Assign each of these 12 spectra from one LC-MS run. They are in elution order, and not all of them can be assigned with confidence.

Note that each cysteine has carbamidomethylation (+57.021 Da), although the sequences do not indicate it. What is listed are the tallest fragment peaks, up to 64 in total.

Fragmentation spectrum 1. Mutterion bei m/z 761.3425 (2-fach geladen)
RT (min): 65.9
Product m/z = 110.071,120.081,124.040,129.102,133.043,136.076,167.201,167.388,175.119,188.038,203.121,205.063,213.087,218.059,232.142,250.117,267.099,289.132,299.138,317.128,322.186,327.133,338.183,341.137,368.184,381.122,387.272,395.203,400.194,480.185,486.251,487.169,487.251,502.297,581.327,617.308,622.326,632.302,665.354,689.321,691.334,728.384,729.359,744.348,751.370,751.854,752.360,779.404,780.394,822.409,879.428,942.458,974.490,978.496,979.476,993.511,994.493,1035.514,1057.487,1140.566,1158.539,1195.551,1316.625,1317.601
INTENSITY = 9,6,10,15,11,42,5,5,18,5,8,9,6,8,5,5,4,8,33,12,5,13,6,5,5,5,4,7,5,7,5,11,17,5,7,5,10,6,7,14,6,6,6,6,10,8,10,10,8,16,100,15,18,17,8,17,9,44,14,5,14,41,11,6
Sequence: GM[Oxidation]GTTDYNYDLVR as its M+1 isotope (confidence 0.99)
From protein: Nitrogenase molybdenum-iron protein beta chain (nifK, A0A9E4NLZ9); Neutral mass: 1520.670 Da (M+1 peak)
Ion assignments: [(136.076, "immonium Y"), (175.119, "y1"), (942.458, "y7"), (1158.539, "y9"), (1057.487, "y8"), (1316.625, "y11"), (779.404, "y6"), (205.063, "b2"), (665.354, "y5"), (502.297, "y4"), (387.272, "y3")]

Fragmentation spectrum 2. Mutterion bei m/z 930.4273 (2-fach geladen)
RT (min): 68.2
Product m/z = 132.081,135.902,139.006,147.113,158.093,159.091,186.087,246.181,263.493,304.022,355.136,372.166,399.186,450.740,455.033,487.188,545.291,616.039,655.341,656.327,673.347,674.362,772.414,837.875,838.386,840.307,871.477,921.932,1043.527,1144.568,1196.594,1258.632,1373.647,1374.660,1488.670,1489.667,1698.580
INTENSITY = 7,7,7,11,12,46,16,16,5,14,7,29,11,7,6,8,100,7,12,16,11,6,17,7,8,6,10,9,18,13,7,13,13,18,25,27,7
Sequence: NAWDN[Deamidated]NTGDVVQPSDVK (confidence 0.85); alternatively NAWDNN[Deamidated]TGDVVQPSDVK (confidence 0.15)
The doubt is over which residue is modified.
From protein: cytochrome-c oxidase (coxB, A0A9E4KCF1); Neutral mass: 1858.840 Da
Ion assignments under the best match: [(545.291, "y5"), (159.091, "immonium W"), (372.166, "b3"), (1489.667, "y14 isotope"), (1488.670, "y14"), (1374.660, "y13 isotope"), (1043.527, "y10"), (772.414, "y7"), (246.181, "y2"), (656.327, "y6-NH3"), (186.087, "b2"), (1373.647, "y13"), (1258.632, "y12"), (1144.568, "y11"), (655.341, "y6-H2O"), (158.093, "a2"), (147.113, "y1"), (399.186, "PSDV internal"), (673.347, "y6"), (871.477, "y8"), (487.188, "b4"), (355.136, "b3-NH3"), (837.875, "y15++")]

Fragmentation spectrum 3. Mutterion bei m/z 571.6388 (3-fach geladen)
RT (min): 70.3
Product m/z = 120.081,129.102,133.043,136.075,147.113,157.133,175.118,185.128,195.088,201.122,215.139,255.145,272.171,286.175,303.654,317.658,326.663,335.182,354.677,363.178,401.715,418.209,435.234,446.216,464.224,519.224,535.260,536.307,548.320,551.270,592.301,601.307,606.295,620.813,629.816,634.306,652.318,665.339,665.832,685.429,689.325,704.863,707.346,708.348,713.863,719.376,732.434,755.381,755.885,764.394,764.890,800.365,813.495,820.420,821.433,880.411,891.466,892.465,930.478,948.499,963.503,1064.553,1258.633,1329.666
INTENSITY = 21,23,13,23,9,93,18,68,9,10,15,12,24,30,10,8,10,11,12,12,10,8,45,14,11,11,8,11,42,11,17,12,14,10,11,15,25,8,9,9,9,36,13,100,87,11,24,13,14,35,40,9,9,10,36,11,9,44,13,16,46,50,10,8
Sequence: ALTPAGHTAAICIYPR as its M+1 isotope (confidence 0.99)
Neutral mass: 1711.895 Da (M+1 peak)
Ion assignments: [(708.348, "y5"), (157.133, "a2"), (713.863, "y13++"), (185.128, "b2"), (1064.553, "y9"), (963.503, "y8"), (435.234, "y3"), (892.465, "y7"), (548.320, "y4"), (764.890, "y14++ isotope"), (821.433, "y6"), (704.863, "y13-H2O++"), (764.394, "y14++"), (286.175, "b3"), (272.171, "y2"), (136.075, "immonium Y"), (175.118, "y1"), (592.301, "y10-H2O++"), (215.139, "LT internal"), (755.885, "y14-H2O++ isotope"), (133.043, "immonium C(cam)"), (755.381, "y14-H2O++"), (363.178, "PAGH internal"), (601.307, "y10++"), (354.677, "y5++"), (255.145, "y2-NH3"), (629.816, "y11++"), (464.224, "PAGHT internal"), (620.813, "y11-H2O++"), (401.715, "b9-H2O++"), (1258.633, "y11"), (195.088, "GH internal"), (891.466, "b10"), (665.339, "y12++"), (1329.666, "y12"), (418.209, "y3-NH3"), (535.260, "PAGHTA internal")]

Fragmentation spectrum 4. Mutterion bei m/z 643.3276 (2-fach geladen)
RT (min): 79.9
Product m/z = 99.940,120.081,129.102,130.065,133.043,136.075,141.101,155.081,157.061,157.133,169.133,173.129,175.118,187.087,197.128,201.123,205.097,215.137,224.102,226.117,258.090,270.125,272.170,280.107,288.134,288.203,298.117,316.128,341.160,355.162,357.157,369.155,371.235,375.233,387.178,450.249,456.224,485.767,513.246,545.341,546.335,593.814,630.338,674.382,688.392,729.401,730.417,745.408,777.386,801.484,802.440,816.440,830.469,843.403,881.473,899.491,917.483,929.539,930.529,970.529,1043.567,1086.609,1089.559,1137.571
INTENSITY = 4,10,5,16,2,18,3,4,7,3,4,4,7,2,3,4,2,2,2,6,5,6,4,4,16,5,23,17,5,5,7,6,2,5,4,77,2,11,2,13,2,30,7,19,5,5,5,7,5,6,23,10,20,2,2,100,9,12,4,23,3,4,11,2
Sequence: FGYTSVMQVPR as its M+1 isotope (confidence 0.99)
Neutral mass: 1284.641 Da (M+1 peak)
Ion assignments: [(450.249, "y8-H2O++"), (136.075, "immonium Y"), (120.081, "immonium F"), (816.440, "y7"), (917.483, "y8"), (630.338, "y5"), (175.118, "y1"), (729.401, "y6"), (272.170, "y2"), (456.224, "MQVP internal"), (1137.571, "y10"), (371.235, "y3"), (205.097, "b2"), (187.087, "b2-H2O")]

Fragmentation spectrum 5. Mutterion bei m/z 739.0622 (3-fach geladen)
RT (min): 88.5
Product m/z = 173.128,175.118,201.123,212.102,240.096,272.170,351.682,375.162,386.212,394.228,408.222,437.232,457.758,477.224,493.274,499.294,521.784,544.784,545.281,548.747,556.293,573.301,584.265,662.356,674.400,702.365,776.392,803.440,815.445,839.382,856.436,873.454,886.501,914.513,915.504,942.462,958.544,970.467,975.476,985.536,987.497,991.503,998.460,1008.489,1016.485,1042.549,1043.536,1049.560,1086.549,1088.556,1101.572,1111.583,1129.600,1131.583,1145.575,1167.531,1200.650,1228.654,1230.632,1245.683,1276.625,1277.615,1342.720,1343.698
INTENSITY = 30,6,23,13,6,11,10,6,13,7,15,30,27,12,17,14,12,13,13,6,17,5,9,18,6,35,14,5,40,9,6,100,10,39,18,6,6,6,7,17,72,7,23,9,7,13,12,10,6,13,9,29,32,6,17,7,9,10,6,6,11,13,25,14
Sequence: [Delta:H(2)C(2)]-IYRNEIVAGSVNPNYINPR (confidence 0.80)
Neutral mass: 2214.165 Da
Ion assignments: [(873.454, "y7"), (987.497, "y8"), (815.445, "b6"), (914.513, "b7"), (702.365, "b5"), (1129.600, "b10"), (437.232, "y7++"), (1111.583, "b10-H2O"), (457.758, "b7++"), (1342.720, "b12"), (662.356, "y5"), (985.536, "b8"), (556.293, "b4-NH3"), (493.274, "b8++"), (408.222, "b6++"), (776.392, "y6"), (499.294, "y4"), (1042.549, "b9"), (386.212, "y3"), (212.102, "NP internal"), (521.784, "b9++"), (272.170, "y2"), (1228.654, "b11"), (351.682, "b5++"), (1230.632, "y11"), (375.162, "PNY internal"), (175.118, "y1"), (970.467, "y8-NH3"), (1086.549, "y9"), (856.436, "y7-NH3")]

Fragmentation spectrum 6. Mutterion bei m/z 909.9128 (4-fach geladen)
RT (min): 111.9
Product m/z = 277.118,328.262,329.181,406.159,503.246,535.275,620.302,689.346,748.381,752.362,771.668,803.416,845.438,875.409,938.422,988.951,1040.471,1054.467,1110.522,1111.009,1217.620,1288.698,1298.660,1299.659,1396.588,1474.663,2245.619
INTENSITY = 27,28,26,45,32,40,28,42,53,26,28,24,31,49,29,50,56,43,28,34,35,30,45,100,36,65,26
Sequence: SIQSGFSSVMMDGSLMTDGKTPSSYEYNVDTTAK as its M+2 isotope (confidence 0.90)
From protein: Fructose-1,6-bisphosphate aldolase (fba, A0A9E4U1K2); Neutral mass: 3635.622 Da (M+2 peak)
Ion assignments: [(1474.663, "y13"), (1040.471, "y9"), (748.381, "y7"), (988.951, "y18++"), (875.409, "b9-H2O"), (1054.467, "y19++"), (535.275, "y5"), (1396.588, "b14-H2O"), (1111.009, "y20++"), (938.422, "y17++"), (620.302, "b6"), (329.181, "b3")]

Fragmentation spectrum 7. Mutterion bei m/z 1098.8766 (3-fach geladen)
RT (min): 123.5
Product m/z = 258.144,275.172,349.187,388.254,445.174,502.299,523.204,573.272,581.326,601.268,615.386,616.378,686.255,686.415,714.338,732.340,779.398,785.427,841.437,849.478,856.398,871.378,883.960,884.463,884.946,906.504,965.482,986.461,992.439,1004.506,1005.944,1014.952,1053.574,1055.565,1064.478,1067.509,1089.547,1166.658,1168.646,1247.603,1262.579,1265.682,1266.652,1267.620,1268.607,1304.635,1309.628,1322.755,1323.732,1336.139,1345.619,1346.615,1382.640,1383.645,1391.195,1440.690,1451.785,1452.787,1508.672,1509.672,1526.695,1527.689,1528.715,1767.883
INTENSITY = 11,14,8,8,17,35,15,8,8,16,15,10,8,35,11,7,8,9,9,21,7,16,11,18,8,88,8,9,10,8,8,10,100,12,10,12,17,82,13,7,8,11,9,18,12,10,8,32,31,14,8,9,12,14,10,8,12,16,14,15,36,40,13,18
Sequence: YTEEYGKPVTVDGSPSMEGVLFGYALNIQK as its M+2 isotope (confidence 0.99)
From protein: 4Fe-4S dicluster domain-containing protein (JAZ07_23820, A0A9E4N8G6); Neutral mass: 3293.608 Da (M+2 peak)
Ion assignments: [(1053.574, "y9"), (906.504, "y8"), (1166.658, "y10"), (1527.689, "b14 isotope"), (1526.695, "b14"), (686.415, "y6"), (502.299, "y4"), (1322.755, "y12"), (849.478, "y7"), (884.463, "y16++ isotope"), (1267.620, "b11"), (445.174, "PSME internal"), (1452.787, "y13 isotope"), (601.268, "PSMEGV internal"), (871.378, "b7"), (1509.672, "b14-NH3"), (615.386, "y5"), (523.204, "b4"), (275.172, "y2"), (1383.645, "b12 isotope"), (1508.672, "b14-H2O"), (1451.785, "y13"), (1067.509, "b9"), (1382.640, "b12"), (258.144, "y2-NH3"), (883.960, "y16++"), (1266.652, "y24-H2O++"), (349.187, "YGK internal"), (388.254, "y3"), (1004.506, "y19-H2O++"), (1005.944, "b19-NH3++"), (686.255, "b5")]

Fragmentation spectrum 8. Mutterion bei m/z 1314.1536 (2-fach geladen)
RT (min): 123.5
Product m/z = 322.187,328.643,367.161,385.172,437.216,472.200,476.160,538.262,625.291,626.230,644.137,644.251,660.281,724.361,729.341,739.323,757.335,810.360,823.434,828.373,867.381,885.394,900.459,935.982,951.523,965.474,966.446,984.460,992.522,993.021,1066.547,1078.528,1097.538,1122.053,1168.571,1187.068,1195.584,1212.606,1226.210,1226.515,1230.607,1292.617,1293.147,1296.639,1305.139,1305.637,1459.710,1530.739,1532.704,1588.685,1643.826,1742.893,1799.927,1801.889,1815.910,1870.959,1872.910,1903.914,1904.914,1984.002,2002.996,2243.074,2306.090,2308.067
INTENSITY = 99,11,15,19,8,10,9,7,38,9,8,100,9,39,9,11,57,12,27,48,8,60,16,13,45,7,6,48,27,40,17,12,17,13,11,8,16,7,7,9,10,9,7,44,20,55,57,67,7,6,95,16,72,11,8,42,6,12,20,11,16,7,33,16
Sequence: [Delta:H(2)C(2)]-AASESGDLAGVLAYTEDKVVSTDFR (confidence 0.40)
Neutral mass: 2626.293 Da
Ion assignments: [(644.251, "b7"), (322.187, "y2"), (1643.826, "y14"), (1799.927, "y16"), (1530.739, "y13"), (885.394, "b10"), (757.335, "b8"), (1459.710, "y12"), (1305.637, "p-NH3++"), (984.460, "b11"), (828.373, "b9"), (951.523, "y8"), (1296.639, "y11"), (1870.959, "y17"), (993.021, "y18++ isotope"), (724.361, "y6"), (625.291, "y5"), (2306.090, "b23"), (992.522, "y18++"), (823.434, "y7"), (1904.914, "b19 isotope"), (1305.139, "p-H2O++"), (385.172, "b4"), (1097.538, "b12"), (1066.547, "y9"), (2002.996, "b20"), (1742.893, "y15"), (900.459, "y16++"), (1195.584, "y10"), (367.161, "b4-H2O"), (1122.053, "y21++"), (935.982, "y17++"), (1078.528, "y20++"), (1903.914, "b19"), (810.360, "b9-H2O"), (739.323, "b8-H2O"), (1984.002, "y18"), (1168.571, "b13"), (472.200, "b5"), (729.341, "a8"), (626.230, "b7-H2O"), (867.381, "b10-H2O"), (437.216, "y3"), (538.262, "y4"), (966.446, "b11-H2O")]

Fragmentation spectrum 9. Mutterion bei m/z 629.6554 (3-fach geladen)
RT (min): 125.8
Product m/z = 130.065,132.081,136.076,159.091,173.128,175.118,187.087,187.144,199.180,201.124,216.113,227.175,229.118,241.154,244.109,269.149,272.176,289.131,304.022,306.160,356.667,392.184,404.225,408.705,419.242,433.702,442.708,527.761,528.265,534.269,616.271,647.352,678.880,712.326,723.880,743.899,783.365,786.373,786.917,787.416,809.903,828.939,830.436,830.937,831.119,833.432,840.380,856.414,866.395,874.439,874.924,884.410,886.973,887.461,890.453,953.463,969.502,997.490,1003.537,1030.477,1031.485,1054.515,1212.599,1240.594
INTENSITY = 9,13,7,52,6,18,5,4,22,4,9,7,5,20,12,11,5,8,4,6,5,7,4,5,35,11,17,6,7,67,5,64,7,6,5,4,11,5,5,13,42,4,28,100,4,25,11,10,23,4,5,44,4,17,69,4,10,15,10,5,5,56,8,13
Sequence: [Delta:H(2)C(2)]-LEGDRDATLGWIDIMR (confidence 0.75)
Neutral mass: 1885.944 Da
Ion assignments: [(890.453, "y7"), (534.269, "y4"), (647.352, "y5"), (1054.515, "b10"), (159.091, "immonium W"), (884.410, "b8"), (809.903, "y14++"), (419.242, "y3"), (833.432, "y6"), (866.395, "b8-H2O"), (241.154, "a2"), (175.118, "y1"), (442.708, "b8++"), (997.490, "b9"), (1240.594, "b11"), (244.109, "GW internal"), (269.149, "b2"), (433.702, "b8-H2O++"), (783.365, "b7"), (969.502, "a9"), (856.414, "a8"), (1003.537, "y8"), (216.113, "GW-CO internal"), (289.131, "y2-NH3"), (1212.599, "a11"), (528.265, "b10++ isotope"), (392.184, "b7++"), (527.761, "b10++"), (712.326, "b6"), (306.160, "y2"), (229.118, "ID internal"), (356.667, "b6++"), (723.880, "y12++"), (408.705, "y6-NH3++"), (201.124, "ID-CO internal")]

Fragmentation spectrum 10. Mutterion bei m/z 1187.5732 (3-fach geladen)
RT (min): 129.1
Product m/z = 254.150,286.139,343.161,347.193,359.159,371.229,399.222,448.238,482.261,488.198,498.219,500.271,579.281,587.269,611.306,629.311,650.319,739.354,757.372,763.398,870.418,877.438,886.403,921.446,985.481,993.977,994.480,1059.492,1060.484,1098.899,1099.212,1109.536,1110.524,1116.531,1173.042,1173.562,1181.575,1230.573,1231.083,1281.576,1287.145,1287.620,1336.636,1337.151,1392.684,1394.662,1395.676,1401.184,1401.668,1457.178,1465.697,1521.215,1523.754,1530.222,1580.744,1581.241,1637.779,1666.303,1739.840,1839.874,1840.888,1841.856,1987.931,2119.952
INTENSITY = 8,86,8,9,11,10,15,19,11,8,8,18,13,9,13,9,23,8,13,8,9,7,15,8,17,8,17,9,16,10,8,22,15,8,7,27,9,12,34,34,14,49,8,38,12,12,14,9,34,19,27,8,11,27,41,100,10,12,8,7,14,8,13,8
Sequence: DLGLTEQEVIDN[Deamidated]LMFTTDKIGDTMNIAMTAEK as its M+2 isotope (confidence 0.90)
From protein: Cytochrome c1 (JAZ07_02855, A0A9E4U4S7); Neutral mass: 3559.698 Da (M+2 peak)
Ion assignments: [(1581.241, "y28++ isotope"), (286.139, "b3"), (1287.620, "y23++"), (1580.744, "y28++"), (1337.151, "y24++"), (1401.668, "y25++"), (1231.083, "y22++"), (1281.576, "y12"), (1173.562, "y21++"), (1530.222, "y27++"), (1465.697, "y26++"), (650.319, "y6"), (1109.536, "y10"), (448.238, "y4"), (1457.178, "y26-NH3++"), (500.271, "b5"), (994.480, "y18++ isotope"), (985.481, "b9"), (399.222, "b4"), (886.403, "b8"), (1840.888, "y17 isotope"), (1395.676, "y13 isotope"), (579.281, "y5"), (757.372, "b7"), (611.306, "b6-H2O"), (1394.662, "y13"), (1392.684, "y25-H2O++"), (482.261, "b5-H2O"), (1637.779, "y15"), (371.229, "a4"), (1059.492, "y19++"), (347.193, "y3"), (629.311, "b6"), (488.198, "TEQE internal"), (739.354, "b7-H2O"), (993.977, "y18++"), (763.398, "y7"), (1521.215, "y27-H2O++"), (877.438, "y8"), (1839.874, "y17")]

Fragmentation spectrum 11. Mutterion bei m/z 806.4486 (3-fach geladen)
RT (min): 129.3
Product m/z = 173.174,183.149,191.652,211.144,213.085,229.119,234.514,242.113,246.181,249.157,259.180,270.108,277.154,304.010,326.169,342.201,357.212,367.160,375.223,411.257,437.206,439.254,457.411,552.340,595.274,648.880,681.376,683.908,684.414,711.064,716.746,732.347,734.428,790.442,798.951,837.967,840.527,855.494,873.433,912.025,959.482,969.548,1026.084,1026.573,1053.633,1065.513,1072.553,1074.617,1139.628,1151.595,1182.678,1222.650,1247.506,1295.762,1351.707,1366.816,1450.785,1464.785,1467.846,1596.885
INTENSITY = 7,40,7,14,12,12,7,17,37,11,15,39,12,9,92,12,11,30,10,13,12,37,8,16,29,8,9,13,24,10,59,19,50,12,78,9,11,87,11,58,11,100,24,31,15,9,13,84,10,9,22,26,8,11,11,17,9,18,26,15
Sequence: [Delta:H(2)C(2)]-GGEPLDLLETALENVRPLVEVK (confidence 0.75)
Neutral mass: 2416.324 Da
Ion assignments: [(969.548, "y17++"), (326.169, "PLD internal"), (855.494, "y15++"), (1074.617, "y19++"), (798.951, "y14++"), (716.746, "y19+++"), (912.025, "y16++"), (734.428, "y13++"), (183.149, "PL-CO internal"), (270.108, "b3"), (439.254, "PLDL internal"), (246.181, "y2"), (367.160, "b4"), (595.274, "b6"), (1467.846, "y13"), (1026.084, "y18++"), (1182.678, "y10"), (1366.816, "y12"), (242.113, "a3"), (552.340, "PLDLL internal"), (1053.633, "y9"), (1596.885, "y14"), (211.144, "PL internal"), (683.908, "y12++"), (342.201, "LDL internal"), (229.119, "LD internal"), (790.442, "y14-NH3++"), (840.527, "y7"), (357.212, "y3-H2O"), (1295.762, "y11"), (375.223, "y3"), (681.376, "PLDLLE internal")]

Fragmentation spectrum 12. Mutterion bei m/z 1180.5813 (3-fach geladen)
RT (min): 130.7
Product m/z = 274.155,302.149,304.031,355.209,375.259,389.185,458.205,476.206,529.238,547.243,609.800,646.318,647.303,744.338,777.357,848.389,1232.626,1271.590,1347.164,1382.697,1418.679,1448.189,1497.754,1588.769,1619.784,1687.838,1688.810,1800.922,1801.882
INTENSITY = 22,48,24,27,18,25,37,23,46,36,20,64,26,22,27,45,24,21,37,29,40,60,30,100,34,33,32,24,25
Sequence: [Delta:H(2)C(2)]-FQSSAVMALQEASEAYLVGLFEDTNLCAIHAK (confidence 0.40)
Neutral mass: 3538.722 Da
Ion assignments: [(1588.769, "y14"), (646.318, "b6"), (302.149, "b2"), (529.238, "b5-H2O"), (848.389, "b8"), (1418.679, "y12"), (458.205, "b4-H2O"), (547.243, "b5"), (1619.784, "y30++"), (1687.838, "y15"), (1688.810, "b31-NH3++"), (355.209, "y3"), (777.357, "b7"), (389.185, "b3"), (1800.922, "y16"), (476.206, "b4"), (274.155, "a2"), (1271.590, "y11")]

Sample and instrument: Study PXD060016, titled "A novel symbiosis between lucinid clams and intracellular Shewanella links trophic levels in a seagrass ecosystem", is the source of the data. Digestion enzyme: trypsin. Tandem mass spectra were obtained on Q Exactive HF by means of HCD fragmentation.